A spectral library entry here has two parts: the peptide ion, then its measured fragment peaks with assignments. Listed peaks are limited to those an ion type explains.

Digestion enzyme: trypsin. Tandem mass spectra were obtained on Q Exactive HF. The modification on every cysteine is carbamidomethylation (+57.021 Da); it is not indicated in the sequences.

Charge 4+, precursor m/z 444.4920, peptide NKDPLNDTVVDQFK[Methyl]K
129.10  41.6 (y1-H2O)
130.09  11.9 (y1-NH3)
147.11  16.1 (y1)
173.13  42.6 (int TV-CO)
189.09  12.4 (int DT-CO)
201.12  22.6 (int TV)
202.08  11.4 (int ND-CO)
213.09  15.5 (int DP)
217.08  13.1 (int DT)
226.12  21.7 (b2-NH3)
230.08  40.0 (int ND)
243.15  31.5 (b2)
244.09  10.3 (int DQ)
274.17  11.1 (y4-NH3(2+))
289.22  22.3 (y2)
290.19  17.8 (int FK[Methyl])
313.11  28.9 (int NDT-H2O)
331.12  13.7 (int NDT)
340.16  62.3 (b3-H2O)
340.20  15.8 (y5(2+))
343.16  12.4 (int LND)
358.17  70.4 (b3)
389.73  45.4 (y6(2+))
437.21  18.0 (b4-H2O)
438.20  11.8 (b4-NH3)
439.26  26.6 (y7(2+))
455.23  76.6 (b4)
489.78  23.6 (y8(2+))
551.28  15.4 (b5-NH3)
564.35  43.5 (y4)
568.31  23.2 (b5)
604.32  13.4 (y10(2+))
679.38  84.1 (y5)
778.45  100.0 (y6)
877.52  23.8 (y7)
978.56  13.3 (y8)
ID confidence: good, 90%

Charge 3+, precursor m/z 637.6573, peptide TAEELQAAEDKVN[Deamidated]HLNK
145.10  100.0 (a2)
147.11  11.0 (y1)
155.08  6.7 (b2-H2O)
173.09  61.4 (b2)
200.10  3.6 (int QA)
201.09  18.0 (int AE)
231.10  7.0 (int EE-CO)
241.08  6.4 (int EE-H2O)
242.15  15.7 (int LQ)
244.13  6.7 (y2-NH3)
251.15  3.6 (int HL)
259.09  24.5 (int EE)
261.16  21.0 (y2)
284.13  3.7 (b3-H2O)
302.13  11.2 (b3)
313.19  3.4 (int LQA)
330.13  8.3 (int AEE)
353.18  5.4 (int ELQ-H2O)
354.17  6.5 (int EEL-H2O)
371.19  6.0 (int ELQ)
372.18  5.4 (int EEL)
374.24  6.5 (y3)
431.18  5.1 (b4)
511.30  12.1 (y4)
584.81  5.4 (y10(2+))
620.32  13.5 (y11(2+))
626.33  9.3 (y5)
675.34  9.5 (y12-H2O(2+))
675.84  15.2 (y12-NH3(2+))
684.35  8.6 (y12(2+))
725.40  6.9 (y6)
740.89  8.6 (y13(2+))
796.41  3.4 (y14-H2O(2+))
796.90  4.0 (y14-NH3(2+))
805.42  7.8 (y14(2+))
853.49  7.4 (y7)
860.93  4.9 (y15-H2O(2+))
861.43  6.8 (y15-NH3(2+))
869.94  10.8 (y15(2+))
905.46  4.1 (y16(2+))
951.49  3.3 (y8-NH3)
968.52  6.6 (y8)
1097.56  9.5 (y9)
1168.60  12.6 (y10)
1239.64  16.7 (y11)
1350.67  4.0 (y12-NH3)
ID confidence: firm, 99%

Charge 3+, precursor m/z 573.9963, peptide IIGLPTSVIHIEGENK
129.10  24.0 (y1-H2O)
130.09  9.2 (y1-NH3)
143.12  22.9 (int IG-CO)
147.11  14.0 (y1)
171.11  25.6 (int IG)
181.10  6.5 (int PT-H2O)
187.07  5.8 (int EG)
199.11  18.2 (int PT)
199.18  100.0 (a2)
223.16  6.5 (int IH-CO)
227.18  39.0 (b2)
244.13  4.9 (y2-NH3)
251.15  10.9 (int IH)
261.16  17.1 (y2)
268.13  13.3 (int PTS-H2O)
284.20  45.2 (b3)
286.14  8.5 (int PTS)
385.21  11.2 (int PTSV)
447.22  10.1 (y4)
498.29  5.6 (int PTSVI)
563.30  7.5 (y10(2+))
576.26  13.8 (y5)
613.83  6.3 (y11(2+))
635.36  7.7 (int PTSVIH)
662.35  37.6 (y12(2+))
689.35  13.8 (y6)
826.41  27.2 (y7)
939.49  15.5 (y8)
1125.59  11.2 (y10)
1226.64  7.9 (y11)
1323.69  8.2 (y12)
ID confidence: firm, 99%